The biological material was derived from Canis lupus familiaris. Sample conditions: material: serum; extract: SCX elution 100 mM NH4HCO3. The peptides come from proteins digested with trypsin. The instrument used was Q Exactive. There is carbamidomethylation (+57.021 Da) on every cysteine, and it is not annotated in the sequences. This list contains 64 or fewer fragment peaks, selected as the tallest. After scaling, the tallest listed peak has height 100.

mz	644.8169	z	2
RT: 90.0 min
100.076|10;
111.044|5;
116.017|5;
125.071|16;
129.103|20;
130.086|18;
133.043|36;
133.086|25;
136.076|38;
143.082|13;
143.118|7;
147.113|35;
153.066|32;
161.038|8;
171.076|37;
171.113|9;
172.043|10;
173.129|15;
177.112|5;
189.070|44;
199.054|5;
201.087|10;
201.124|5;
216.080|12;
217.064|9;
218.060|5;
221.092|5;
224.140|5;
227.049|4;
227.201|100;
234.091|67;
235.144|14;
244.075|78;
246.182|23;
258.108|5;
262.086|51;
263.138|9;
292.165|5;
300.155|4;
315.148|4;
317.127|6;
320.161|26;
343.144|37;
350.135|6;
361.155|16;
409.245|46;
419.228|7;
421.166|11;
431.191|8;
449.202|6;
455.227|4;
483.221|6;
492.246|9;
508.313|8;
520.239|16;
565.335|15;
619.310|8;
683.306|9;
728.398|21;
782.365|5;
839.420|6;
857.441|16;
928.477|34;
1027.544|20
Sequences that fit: {"CTVAEYGVYVK": "almost certain, 99%"}
Elemental formula: C58H89N13O18S
Theoretical neutral mass: 1287.6169 Da
Precursor error: +1.8 ppm
Matched intensity: 61%
Peptide ends: one end was not made by the enzyme
Residues whose order the peaks leave open: C1-T2
Fragment annotation:
100.076|10 ?;
111.044|5 ?;
116.017|5 ?;
125.071|16 ?;
129.103|20 y_1-H2O;
130.086|18 y_1-NH3;
133.043|36 a_1;
133.086|25 ?;
136.076|38 immonium Y;
143.082|13 ?;
143.118|7 int. VA-CO;
147.113|35 y_1;
153.066|32 ?;
161.038|8 ?;
171.076|37 ?;
171.113|9 int. VA;
172.043|10 ?;
173.129|15 int. TV-CO;
177.112|5 ?;
189.070|44 ?;
199.054|5 ?;
201.087|10 int. AE;
201.124|5 int. TV;
216.080|12 ?;
217.064|9 ?;
218.060|5 ?;
221.092|5 int. YG;
224.140|5 ?;
227.049|4 ?;
227.201|100 ?;
234.091|67 a_2;
235.144|14 int. VY-CO;
244.075|78 b_2-H2O;
246.182|23 y_2;
258.108|5 ?;
262.086|51 b_2;
263.138|9 int. VY;
292.165|5 ?;
300.155|4 int. VAE;
315.148|4 ?;
317.127|6 ?;
320.161|26 int. YGV;
343.144|37 b_3-H2O;
350.135|6 int. EYG;
361.155|16 b_3;
409.245|46 y_3;
419.228|7 int. GVYV;
421.166|11 ?;
431.191|8 ?;
449.202|6 int. EYGV;
455.227|4 ?;
483.221|6 int. YGVY;
492.246|9 ?;
508.313|8 y_4;
520.239|16 ?;
565.335|15 y_5;
619.310|8 ?;
683.306|9 ?;
728.398|21 y_6;
782.365|5 ?;
839.420|6 ?;
857.441|16 y_7;
928.477|34 y_8;
1027.544|20 y_9